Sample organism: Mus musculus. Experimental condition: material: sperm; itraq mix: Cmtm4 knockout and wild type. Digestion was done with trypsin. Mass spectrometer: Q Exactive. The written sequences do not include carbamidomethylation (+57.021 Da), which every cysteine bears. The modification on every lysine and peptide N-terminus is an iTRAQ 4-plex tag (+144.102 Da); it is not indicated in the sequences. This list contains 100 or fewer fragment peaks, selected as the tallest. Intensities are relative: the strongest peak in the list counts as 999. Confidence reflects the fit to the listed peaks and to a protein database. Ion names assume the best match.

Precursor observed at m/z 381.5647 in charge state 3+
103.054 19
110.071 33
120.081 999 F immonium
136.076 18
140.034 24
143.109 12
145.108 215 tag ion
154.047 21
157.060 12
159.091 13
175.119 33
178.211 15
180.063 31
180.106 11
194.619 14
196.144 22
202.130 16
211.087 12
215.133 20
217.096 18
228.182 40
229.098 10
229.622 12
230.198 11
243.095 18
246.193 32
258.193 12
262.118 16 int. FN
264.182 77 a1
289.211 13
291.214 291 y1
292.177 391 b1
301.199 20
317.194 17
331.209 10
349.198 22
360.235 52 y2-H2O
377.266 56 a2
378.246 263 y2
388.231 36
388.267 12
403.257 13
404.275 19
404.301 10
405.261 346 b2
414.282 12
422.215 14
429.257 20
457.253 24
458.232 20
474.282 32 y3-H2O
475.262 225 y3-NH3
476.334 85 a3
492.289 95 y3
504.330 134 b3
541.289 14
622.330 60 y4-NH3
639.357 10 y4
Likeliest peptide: FLVFNSK
Confidence: leaning
Competing matches: FIVFNSK (doubtful)
Neutral mass: 1141.672 Da